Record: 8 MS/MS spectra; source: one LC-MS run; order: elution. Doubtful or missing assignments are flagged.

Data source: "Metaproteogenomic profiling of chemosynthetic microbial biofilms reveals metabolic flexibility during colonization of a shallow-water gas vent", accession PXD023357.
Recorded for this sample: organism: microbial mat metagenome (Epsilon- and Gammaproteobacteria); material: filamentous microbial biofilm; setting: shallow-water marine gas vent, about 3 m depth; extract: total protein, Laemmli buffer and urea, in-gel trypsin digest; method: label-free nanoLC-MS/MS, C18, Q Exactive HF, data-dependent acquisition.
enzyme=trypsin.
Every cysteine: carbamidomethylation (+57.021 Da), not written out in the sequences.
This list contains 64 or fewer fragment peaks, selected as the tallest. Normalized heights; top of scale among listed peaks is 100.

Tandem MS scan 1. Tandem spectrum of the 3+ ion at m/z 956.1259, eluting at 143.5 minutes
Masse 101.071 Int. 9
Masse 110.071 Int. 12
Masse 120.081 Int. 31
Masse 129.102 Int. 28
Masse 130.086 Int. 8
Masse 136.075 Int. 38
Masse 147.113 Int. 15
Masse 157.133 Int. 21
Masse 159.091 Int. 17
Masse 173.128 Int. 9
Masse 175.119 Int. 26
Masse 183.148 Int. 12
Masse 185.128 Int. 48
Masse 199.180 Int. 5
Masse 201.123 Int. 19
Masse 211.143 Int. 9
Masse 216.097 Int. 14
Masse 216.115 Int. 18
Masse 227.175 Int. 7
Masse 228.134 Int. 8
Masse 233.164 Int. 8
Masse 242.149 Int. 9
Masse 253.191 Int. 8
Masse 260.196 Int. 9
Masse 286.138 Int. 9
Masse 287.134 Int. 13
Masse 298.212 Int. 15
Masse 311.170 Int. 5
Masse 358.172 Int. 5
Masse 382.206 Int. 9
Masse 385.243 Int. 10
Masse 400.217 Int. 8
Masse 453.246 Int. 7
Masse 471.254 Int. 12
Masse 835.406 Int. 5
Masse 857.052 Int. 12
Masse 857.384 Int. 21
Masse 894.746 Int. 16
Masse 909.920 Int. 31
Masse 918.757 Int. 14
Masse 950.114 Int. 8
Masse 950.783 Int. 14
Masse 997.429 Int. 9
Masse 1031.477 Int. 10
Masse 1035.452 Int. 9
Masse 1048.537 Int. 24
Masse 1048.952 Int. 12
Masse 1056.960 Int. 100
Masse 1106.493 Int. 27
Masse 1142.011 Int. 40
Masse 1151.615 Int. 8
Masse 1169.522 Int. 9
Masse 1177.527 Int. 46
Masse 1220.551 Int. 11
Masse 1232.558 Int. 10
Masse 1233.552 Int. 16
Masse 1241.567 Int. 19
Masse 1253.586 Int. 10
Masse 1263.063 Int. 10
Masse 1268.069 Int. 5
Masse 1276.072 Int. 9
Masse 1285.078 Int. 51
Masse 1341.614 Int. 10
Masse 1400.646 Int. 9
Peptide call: LAISQAAVPFIYGNYGDQNAMASGITR plus a potassium ion in place of a proton (+37.956 Da), site not determined, 0.35; else LAISQAAVPFIYGNYGDQNAMASGLTR + a potassium ion in place of a proton (+37.956 Da) (site open), 0.05; else other, 0.60
Mass alone cannot separate the I and L versions.
Labelled peaks for the leading candidate:
101.071 Q immonium
120.081 F immonium
136.075 Y immonium
157.133 a2+
173.128 internal IS-CO
175.119 y1+
185.128 b2+
201.123 internal IS
216.097 internal SQ
242.149 internal AAV
287.134 internal SQA
298.212 b3+
358.172 internal SQAA
385.243 b4+
400.217 internal AISQ
857.052 y24+++
857.384 y24+++ isotope
894.746 y25+++
950.114 precursor-H2O+++
1056.960 y19++
1106.493 y20++
1142.011 y21++
1177.527 y22++
1232.558 y23-H2O++
1241.567 y23++
1276.072 y24-H2O++
1285.078 y24++
1341.614 y25++

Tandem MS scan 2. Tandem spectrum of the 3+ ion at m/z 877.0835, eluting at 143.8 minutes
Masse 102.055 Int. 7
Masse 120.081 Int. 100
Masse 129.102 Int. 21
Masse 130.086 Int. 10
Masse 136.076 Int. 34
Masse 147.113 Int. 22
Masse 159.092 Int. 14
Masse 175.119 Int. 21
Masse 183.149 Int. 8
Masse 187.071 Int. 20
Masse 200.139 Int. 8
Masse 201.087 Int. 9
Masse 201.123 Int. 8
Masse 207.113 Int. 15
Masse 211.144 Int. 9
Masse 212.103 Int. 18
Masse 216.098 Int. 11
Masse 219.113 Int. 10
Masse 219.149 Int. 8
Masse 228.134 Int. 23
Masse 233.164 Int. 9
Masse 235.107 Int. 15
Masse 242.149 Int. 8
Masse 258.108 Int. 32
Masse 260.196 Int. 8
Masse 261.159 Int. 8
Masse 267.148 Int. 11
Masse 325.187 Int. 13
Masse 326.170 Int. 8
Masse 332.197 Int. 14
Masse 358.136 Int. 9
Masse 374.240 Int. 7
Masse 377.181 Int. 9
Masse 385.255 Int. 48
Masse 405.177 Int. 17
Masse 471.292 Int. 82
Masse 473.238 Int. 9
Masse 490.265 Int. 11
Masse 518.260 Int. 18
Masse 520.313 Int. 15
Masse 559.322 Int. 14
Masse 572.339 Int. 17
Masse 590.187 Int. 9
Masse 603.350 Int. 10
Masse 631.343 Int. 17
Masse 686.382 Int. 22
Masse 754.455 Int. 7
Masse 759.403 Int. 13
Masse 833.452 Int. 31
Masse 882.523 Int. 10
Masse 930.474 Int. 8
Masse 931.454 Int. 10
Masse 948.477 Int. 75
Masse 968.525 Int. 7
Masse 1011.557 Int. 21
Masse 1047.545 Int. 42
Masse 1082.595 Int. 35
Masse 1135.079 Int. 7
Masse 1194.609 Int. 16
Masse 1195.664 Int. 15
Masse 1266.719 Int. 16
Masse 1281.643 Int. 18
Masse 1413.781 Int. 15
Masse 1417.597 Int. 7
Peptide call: no confident match

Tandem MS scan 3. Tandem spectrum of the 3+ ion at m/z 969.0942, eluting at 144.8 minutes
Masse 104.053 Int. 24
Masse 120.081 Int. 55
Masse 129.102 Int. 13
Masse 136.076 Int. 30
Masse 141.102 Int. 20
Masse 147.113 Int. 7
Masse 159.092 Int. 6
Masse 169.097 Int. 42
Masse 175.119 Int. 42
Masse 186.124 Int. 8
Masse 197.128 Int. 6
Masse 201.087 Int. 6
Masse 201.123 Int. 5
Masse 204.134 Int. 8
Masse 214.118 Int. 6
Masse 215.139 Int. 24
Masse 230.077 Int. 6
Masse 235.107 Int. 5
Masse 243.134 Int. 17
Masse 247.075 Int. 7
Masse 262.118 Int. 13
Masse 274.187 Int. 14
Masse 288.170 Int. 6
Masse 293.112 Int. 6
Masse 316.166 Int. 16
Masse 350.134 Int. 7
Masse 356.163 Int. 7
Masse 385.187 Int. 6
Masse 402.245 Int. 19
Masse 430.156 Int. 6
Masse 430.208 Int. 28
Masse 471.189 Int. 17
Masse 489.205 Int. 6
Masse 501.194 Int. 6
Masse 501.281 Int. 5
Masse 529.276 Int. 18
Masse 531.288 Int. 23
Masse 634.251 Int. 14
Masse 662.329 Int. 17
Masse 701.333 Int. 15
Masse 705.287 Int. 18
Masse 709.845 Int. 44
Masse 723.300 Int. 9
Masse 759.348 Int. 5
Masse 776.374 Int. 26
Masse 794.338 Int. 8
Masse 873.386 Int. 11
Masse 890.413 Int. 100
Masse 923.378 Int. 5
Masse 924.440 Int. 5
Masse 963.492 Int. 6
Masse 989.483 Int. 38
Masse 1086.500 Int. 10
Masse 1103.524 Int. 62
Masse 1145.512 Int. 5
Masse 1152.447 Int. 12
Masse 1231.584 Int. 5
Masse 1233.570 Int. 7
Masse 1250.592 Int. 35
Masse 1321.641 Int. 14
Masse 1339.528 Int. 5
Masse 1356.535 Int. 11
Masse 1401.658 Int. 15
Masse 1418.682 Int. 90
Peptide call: no reliable match

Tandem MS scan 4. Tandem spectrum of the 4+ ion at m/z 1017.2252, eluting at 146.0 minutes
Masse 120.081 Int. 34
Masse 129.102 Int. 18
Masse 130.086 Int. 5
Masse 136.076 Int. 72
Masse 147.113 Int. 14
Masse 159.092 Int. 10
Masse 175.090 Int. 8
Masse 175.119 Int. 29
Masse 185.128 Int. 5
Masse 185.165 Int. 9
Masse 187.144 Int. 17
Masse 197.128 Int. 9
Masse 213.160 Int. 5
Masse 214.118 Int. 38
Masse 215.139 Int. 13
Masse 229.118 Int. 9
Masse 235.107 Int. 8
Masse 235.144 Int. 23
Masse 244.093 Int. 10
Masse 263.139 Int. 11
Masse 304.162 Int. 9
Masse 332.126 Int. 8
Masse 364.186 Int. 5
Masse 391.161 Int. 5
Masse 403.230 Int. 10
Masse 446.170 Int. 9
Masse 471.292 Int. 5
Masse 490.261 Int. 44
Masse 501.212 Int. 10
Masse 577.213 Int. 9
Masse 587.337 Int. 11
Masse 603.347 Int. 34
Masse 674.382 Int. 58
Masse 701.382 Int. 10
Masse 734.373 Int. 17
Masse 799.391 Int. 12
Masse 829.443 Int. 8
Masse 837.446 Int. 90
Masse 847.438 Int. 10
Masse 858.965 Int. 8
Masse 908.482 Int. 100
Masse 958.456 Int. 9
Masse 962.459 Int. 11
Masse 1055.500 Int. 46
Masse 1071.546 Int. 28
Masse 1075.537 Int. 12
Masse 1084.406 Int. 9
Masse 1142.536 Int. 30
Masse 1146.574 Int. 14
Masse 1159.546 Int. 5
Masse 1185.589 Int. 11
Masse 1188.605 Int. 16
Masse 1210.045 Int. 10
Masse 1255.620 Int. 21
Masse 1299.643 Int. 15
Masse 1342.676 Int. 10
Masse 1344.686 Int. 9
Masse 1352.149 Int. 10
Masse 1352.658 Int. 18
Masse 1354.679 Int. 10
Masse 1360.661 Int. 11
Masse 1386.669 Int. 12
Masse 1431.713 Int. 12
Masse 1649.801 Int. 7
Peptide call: MAENMTYNEFLPTTDRLDYIASTSNNYAYALSVER at M+2, 0.99
Modified residues: none
Chemical formula: C177H267N45O61S2
Explained intensity: 58%
Residues whose order the peaks leave open: M1-E3, T6-E9, F10-L11, P12-I20, A21-T23
Labelled peaks:
120.081 F immonium
136.076 Y immonium
175.090 a2+
175.119 y1+
185.128 internal IA
229.118 internal LD
235.107 internal YA
244.093 internal EN
304.162 y2+
332.126 b3+
391.161 internal NEF
403.230 y3+
446.170 b4+
490.261 y4+
577.213 b5+
603.347 y5+
674.382 y6+
837.446 y7+
908.482 y8+
1071.546 y9+
1084.406 b9+
1185.589 y10+
1210.045 b20++
1299.643 y11+
1352.149 y24-NH3++
1352.658 y24-NH3++ isotope
1360.661 y24++
1386.669 y12+

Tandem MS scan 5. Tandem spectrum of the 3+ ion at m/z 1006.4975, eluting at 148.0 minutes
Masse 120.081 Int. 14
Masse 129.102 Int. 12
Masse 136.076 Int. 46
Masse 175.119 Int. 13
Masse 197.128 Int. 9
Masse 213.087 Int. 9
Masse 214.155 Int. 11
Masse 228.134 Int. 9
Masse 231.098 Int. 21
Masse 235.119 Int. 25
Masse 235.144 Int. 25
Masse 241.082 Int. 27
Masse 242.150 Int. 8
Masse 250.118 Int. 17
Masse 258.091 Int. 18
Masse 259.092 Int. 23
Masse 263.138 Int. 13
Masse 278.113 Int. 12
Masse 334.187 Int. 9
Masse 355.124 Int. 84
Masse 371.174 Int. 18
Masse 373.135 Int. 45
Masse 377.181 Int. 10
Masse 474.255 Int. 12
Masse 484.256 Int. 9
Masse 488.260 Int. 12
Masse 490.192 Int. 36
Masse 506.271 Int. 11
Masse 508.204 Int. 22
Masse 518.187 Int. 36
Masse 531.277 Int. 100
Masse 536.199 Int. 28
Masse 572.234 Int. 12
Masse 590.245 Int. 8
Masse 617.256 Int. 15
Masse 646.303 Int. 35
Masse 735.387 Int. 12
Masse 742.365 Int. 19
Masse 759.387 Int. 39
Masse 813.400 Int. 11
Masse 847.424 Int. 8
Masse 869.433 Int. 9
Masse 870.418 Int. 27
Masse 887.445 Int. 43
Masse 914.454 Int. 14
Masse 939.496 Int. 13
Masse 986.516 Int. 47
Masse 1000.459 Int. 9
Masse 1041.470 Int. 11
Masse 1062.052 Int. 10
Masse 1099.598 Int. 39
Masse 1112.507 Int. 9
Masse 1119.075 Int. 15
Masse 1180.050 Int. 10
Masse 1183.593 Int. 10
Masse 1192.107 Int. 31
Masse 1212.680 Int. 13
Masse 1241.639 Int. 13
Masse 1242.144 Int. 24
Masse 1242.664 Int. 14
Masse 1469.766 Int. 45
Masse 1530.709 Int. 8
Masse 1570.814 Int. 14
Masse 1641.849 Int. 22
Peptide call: EENYVFNFPHVGTPSILVQLDGPTDKT, 0.60; else other, 0.40
Labelled peaks:
120.081 F immonium
136.076 Y immonium
231.098 a2+
241.082 b2-H2O+
259.092 b2+
334.187 internal PHV
355.124 b3-H2O+
373.135 b3+
377.181 internal NYV
508.204 a4+
518.187 b4-H2O+
536.199 b4+
617.256 b5-H2O+
939.496 y18++
1183.593 y22-NH3++
1192.107 y22++
1241.639 y23++
1242.144 y23++ isotope
1641.849 y16+

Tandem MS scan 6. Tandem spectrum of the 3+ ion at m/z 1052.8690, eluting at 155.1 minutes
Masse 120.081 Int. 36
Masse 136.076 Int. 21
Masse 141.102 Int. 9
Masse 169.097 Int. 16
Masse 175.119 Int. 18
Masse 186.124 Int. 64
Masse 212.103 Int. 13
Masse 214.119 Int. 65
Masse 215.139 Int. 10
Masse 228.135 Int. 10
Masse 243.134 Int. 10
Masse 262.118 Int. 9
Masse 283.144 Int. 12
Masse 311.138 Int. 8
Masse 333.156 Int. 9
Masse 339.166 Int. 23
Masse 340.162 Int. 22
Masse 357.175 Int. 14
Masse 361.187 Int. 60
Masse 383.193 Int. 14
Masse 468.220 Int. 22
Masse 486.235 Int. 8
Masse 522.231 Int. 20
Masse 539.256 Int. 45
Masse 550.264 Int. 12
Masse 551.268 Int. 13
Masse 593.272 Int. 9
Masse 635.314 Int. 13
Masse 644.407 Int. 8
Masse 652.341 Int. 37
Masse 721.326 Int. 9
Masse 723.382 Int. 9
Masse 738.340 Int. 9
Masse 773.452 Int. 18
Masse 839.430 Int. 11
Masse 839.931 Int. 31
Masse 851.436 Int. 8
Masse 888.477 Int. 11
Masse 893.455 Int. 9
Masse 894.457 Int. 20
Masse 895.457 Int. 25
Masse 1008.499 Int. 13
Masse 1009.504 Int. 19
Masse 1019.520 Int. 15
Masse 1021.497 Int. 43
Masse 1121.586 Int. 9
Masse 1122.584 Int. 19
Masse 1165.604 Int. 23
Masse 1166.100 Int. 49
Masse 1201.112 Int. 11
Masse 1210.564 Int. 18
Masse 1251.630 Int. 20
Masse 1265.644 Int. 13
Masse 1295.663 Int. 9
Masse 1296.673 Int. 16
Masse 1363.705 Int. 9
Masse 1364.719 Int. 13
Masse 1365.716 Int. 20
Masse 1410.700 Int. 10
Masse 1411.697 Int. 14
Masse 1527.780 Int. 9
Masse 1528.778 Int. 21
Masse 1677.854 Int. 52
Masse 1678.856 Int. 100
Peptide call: NVFYTGAAPNQQAIPAVDYLM(+15.99)NDLEVKR at M+3, 0.85; else other, 0.15
Modified residues: oxidation on M21
Chemical formula: C140H217N37O44S
Explained intensity: 50%
Residues whose order the peaks leave open: N1-V2, Y4-A7, P9-I14, P15-V17, Y19-D23, L24-K27
Labelled peaks:
120.081 F immonium
136.076 Y immonium
175.119 y1+
186.124 a2+
214.119 b2+
340.162 internal PNQ
361.187 b3+
383.193 internal PAVD
468.220 internal PNQQ
539.256 internal PNQQA
644.407 y5+
652.341 internal PNQQAI
839.931 y14++
1165.604 y20++
1166.100 y20++ isotope
1201.112 y21++
1296.673 y10+
1411.697 y11+
1678.856 y14+

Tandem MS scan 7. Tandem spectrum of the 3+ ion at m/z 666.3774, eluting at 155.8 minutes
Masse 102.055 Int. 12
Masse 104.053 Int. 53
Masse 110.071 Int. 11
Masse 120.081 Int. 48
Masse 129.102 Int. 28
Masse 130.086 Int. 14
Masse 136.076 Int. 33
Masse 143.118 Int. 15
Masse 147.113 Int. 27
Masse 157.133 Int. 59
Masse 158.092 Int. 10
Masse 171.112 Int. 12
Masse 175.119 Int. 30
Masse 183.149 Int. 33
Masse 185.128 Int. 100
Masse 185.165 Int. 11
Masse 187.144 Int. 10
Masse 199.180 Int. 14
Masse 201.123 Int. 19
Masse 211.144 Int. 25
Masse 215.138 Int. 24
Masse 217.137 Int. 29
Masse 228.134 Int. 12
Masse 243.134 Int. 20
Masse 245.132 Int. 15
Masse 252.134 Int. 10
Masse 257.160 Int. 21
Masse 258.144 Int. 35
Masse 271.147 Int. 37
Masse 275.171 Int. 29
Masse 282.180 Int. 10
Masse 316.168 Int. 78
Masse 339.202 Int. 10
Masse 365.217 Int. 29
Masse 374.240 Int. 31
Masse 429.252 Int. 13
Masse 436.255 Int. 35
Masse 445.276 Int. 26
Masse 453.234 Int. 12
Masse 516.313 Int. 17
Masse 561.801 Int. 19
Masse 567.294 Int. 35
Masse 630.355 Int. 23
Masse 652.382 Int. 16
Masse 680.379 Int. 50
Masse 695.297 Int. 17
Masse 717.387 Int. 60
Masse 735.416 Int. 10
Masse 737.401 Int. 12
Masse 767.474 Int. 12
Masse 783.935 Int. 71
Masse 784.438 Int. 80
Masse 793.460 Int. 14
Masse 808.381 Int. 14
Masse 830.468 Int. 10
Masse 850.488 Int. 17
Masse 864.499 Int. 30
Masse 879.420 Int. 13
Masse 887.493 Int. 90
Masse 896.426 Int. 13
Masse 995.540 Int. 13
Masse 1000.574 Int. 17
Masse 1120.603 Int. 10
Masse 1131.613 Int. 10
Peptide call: ALMLPPGLAMIGLSNAAVEK at M+1, 0.80; else other, 0.20
Labelled peaks:
102.055 E immonium
104.053 M immonium
129.102 y1-H2O+
130.086 y1-NH3+
147.113 y1+
157.133 a2+
185.128 b2+
252.134 internal PPG
258.144 y2-H2O+
316.168 b3+
339.202 internal PGLA
365.217 internal LPPG
429.252 b4+
436.255 internal PPGLA
567.294 internal PPGLAM
652.382 a7+
680.379 b7+
793.460 b8+
864.499 b9+
995.540 b10+

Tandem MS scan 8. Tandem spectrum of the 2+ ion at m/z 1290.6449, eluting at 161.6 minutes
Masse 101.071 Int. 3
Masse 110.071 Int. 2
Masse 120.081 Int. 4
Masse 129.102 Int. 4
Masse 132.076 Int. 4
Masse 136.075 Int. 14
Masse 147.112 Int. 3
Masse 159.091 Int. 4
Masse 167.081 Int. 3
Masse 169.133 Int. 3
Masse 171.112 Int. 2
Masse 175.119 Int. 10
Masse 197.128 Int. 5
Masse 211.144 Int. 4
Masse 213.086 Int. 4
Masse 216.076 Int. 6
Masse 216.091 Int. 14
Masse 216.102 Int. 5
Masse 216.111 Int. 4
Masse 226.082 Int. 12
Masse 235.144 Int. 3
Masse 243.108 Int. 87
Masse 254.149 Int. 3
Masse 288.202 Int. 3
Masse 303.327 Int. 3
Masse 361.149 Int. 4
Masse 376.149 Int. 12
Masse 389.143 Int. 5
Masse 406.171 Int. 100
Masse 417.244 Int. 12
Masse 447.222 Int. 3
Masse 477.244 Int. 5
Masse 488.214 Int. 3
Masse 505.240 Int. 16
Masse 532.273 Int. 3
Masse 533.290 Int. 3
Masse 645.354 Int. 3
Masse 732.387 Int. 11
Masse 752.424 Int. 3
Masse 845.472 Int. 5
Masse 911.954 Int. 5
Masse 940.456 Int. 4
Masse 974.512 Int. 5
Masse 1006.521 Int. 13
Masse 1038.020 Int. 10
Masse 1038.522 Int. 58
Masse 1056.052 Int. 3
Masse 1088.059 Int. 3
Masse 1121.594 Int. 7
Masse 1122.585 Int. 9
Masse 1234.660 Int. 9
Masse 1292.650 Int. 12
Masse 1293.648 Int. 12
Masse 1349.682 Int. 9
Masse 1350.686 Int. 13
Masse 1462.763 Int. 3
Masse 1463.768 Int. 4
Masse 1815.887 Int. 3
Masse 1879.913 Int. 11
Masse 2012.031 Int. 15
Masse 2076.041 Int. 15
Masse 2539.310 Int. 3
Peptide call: N(+0.98)KYVPVGPM(+15.99)DIDLFELSLDEIR, 0.90
Modified residues: deamidation on N1 and oxidation on M9
Chemical formula: C116H182N26O38S
Explained intensity: 20%
Residues whose order the peaks leave open: N1-V4, P5-D10
Labelled peaks:
120.081 F immonium
136.075 Y immonium
175.119 y1+
288.202 y2+
417.244 y3+
532.273 y4+
645.354 y5+
732.387 y6+
845.472 y7+
974.512 y8+
1038.020 y18++
1121.594 y9+
1234.660 y10+
1349.682 y11+
1350.686 y11+ isotope
1462.763 y12+
1463.768 y12+ isotope